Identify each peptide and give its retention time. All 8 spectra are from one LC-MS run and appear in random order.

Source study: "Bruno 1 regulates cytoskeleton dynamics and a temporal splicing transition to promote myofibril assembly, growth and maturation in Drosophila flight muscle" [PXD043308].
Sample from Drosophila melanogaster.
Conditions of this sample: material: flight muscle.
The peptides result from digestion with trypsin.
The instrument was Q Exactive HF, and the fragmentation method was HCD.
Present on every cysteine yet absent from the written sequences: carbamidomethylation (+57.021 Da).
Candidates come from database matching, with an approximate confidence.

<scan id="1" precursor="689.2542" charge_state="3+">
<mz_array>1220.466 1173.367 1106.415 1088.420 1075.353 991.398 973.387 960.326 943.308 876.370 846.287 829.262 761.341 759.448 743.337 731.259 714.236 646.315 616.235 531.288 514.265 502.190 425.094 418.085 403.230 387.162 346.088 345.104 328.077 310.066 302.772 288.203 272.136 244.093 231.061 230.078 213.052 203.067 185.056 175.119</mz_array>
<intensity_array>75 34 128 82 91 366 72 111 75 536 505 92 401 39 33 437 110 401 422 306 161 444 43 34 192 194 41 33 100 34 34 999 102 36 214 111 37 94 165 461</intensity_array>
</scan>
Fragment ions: 175.119 [y1+], 203.067 [internal DD-CO], 230.078 [internal DN], 231.061 [internal DD], 244.093 [internal DQ], 272.136 [b2+], 288.203 [y2+], 345.104 [internal DDN], 346.088 [internal DDD], 387.162 [b3+], 403.230 [y3+], 502.190 [b4+], 514.265 [y4-NH3+], 531.288 [y4+], 616.235 [b5+], 646.315 [y5+], 714.236 [b6-NH3+], 731.259 [b6+], 743.337 [y6-H2O+], 761.341 [y6+], 829.262 [b7-NH3+], 846.287 [b7+], 876.370 [y7+], 943.308 [b8-NH3+], 960.326 [b8+], 973.387 [y8-H2O+], 991.398 [y8+], 1075.353 [b9+], 1088.420 [y9-H2O+], 1106.415 [y9+], 1173.367 [b10-NH3+], 1220.466 [y10+]
Leading candidate: RDDDNDDNDDDDDQDIR - 99%
RT: 30.1 min

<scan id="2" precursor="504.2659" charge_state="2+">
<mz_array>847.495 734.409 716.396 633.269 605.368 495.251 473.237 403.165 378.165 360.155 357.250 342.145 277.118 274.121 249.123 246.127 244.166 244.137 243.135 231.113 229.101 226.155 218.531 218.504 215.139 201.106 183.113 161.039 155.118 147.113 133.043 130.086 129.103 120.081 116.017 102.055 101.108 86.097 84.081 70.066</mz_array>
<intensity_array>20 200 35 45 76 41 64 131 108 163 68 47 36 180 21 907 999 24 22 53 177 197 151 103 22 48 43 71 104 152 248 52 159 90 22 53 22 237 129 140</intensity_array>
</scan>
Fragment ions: 70.066 [immonium P], 84.081 [immonium K-NH3], 86.097 [immonium L/I], 101.108 [immonium K], 102.055 [immonium E], 120.081 [immonium F], 129.103 [y1-H2O+], 130.086 [y1-NH3+], 133.043 [a1+], 147.113 [y1+], 215.139 [internal TI], 226.155 [y2-H2O+], 231.113 [internal FT-H2O], 243.135 [internal LE], 244.166 [y2+], 246.127 [a2+], 249.123 [internal FT], 274.121 [b2+], 277.118 [internal EF], 357.250 [y3+], 360.155 [internal EFT-H2O], 378.165 [internal EFT], 403.165 [b3+], 605.368 [y5+], 633.269 [b5-H2O+], 716.396 [y6-H2O+], 734.409 [y6+], 847.495 [y7+]
Leading candidate: CLEFTIPK - 99%
RT: 56.5 min

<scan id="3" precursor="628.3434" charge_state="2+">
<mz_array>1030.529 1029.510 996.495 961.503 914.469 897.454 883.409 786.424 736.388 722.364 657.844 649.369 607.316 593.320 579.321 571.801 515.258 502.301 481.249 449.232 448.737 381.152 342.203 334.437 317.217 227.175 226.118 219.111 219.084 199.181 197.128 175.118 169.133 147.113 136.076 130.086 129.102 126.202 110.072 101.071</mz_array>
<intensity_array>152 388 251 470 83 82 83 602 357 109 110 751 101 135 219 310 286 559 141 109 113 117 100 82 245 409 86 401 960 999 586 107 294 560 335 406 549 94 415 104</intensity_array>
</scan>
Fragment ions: 101.071 [immonium Q], 110.072 [immonium H], 129.102 [y1-H2O+], 130.086 [y1-NH3+], 147.113 [y1+], 199.181 [a2+], 227.175 [b2+], 317.217 [y3+], 342.203 [b3+], 381.152 [internal DQH], 449.232 [y8-NH3++], 502.301 [y5+], 515.258 [y9++], 571.801 [y10++], 579.321 [a5+], 607.316 [b5+], 649.369 [y6+], 786.424 [y7+], 897.454 [y8-NH3+], 996.495 [b9+], 1029.510 [y9+]
Leading candidate: LLDQHFGQGLK - 99%
RT: 46.1 min

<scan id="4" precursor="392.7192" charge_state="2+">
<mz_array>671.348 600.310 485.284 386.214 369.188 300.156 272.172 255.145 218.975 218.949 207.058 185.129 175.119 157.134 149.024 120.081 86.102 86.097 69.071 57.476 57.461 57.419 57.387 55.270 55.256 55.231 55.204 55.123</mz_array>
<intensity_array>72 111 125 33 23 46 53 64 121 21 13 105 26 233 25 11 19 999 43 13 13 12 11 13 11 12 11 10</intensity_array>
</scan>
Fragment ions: 86.097 [immonium L/I], 157.134 [a2+], 175.119 [y1+], 185.129 [b2+], 255.145 [y2-NH3+], 272.172 [y2+], 300.156 [b3+], 369.188 [y3-NH3+], 386.214 [y3+], 485.284 [y4+], 600.310 [y5+], 671.348 [y6+]
Leading candidate: IADVNPR - 99%
RT: 28.5 min

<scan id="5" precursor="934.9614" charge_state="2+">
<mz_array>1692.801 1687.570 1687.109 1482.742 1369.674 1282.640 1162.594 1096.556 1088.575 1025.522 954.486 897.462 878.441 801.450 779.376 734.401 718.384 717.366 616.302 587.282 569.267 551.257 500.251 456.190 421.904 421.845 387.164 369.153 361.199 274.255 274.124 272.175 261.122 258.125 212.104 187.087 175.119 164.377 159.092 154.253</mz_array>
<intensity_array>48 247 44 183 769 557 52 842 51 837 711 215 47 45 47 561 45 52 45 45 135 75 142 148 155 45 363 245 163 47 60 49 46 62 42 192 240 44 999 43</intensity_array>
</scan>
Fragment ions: 159.092 [immonium W], 175.119 [y1+], 258.125 [internal AW], 261.122 [internal YP], 361.199 [y2+], 369.153 [b3-H2O+], 387.164 [b3+], 500.251 [b4+], 569.267 [b5-H2O+], 587.282 [b5+], 717.366 [y5-NH3+], 734.401 [y5+], 897.462 [y6+], 954.486 [y7+], 1025.522 [y8+], 1096.556 [y9+], 1282.640 [y10+], 1369.674 [y11+], 1482.742 [y12+]
Leading candidate: EAWLSWAAGYPYIWR - 99%
RT: 81.5 min

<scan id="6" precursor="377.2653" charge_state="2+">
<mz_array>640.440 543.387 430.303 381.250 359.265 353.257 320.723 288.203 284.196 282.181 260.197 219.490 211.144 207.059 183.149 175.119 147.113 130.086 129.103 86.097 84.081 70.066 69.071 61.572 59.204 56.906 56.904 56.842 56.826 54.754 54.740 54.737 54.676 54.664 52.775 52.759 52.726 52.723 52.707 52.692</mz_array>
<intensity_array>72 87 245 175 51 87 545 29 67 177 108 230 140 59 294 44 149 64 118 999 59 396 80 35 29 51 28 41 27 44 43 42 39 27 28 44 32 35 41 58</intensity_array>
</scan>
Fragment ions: 70.066 [immonium P], 84.081 [immonium K-NH3], 86.097 [immonium L/I], 129.103 [y1-H2O+], 130.086 [y1-NH3+], 147.113 [y1+], 183.149 [a2+], 211.144 [b2+], 260.197 [y2+], 282.181 [internal PIA], 284.196 [internal IAV], 320.723 [y6++], 359.265 [y3+], 381.250 [internal PIAV], 430.303 [y4+], 543.387 [y5+], 640.440 [y6+]
Leading candidate: IPIAVLK - 99%
RT: 49.0 min

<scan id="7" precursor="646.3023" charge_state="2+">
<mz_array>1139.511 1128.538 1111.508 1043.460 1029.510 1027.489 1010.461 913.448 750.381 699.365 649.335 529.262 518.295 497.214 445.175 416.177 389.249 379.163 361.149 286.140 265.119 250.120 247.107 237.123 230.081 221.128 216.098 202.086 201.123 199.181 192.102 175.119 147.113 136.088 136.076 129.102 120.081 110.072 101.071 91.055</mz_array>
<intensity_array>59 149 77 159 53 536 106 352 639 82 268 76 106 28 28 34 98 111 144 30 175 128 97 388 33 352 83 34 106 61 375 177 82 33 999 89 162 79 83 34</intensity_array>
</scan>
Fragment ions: 136.076 [immonium Y], 175.119 [y1+], 216.098 [internal TN], 237.123 [a2+], 247.107 [b2-H2O+], 265.119 [b2+], 361.149 [b3-H2O+], 379.163 [b3+], 389.249 [y3+], 518.295 [y4+], 649.335 [y5+], 750.381 [y6+], 913.448 [y7+], 1010.461 [y8-NH3+], 1027.489 [y8+], 1111.508 [y9-NH3+], 1128.538 [y9+]
Leading candidate: YTNYTMETLR - 99%
RT: 48.0 min

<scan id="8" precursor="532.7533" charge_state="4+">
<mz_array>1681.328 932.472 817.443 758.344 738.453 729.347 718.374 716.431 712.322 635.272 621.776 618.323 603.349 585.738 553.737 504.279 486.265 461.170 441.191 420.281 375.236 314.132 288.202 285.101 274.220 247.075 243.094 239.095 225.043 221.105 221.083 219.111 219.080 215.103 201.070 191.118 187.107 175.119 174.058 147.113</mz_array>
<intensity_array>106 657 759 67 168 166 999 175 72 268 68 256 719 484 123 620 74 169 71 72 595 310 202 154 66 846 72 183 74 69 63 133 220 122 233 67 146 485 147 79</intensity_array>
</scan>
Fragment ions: 175.119 [y1+], 221.105 [b2-CH4SO+], 285.101 [b2+], 288.202 [y2+], 314.132 [a3+], 375.236 [y3+], 441.191 [b4+], 486.265 [y4-H2O+], 504.279 [y4+], 585.738 [b10++], 618.323 [y5+], 635.272 [b11++], 729.347 [y6-NH3+]
Leading candidate: M(ox)HGVQYDAHDVLQNESLR - 99%
Further peaks fit a co-eluting peptide: MDVDVEISR/2 at m/z 532.26, with 247.075 [b2+], 461.170 [b4+], 603.349 [y5+], 718.374 [y6+], 817.443 [y7+], 932.472 [y8+]
RT: 48.3 min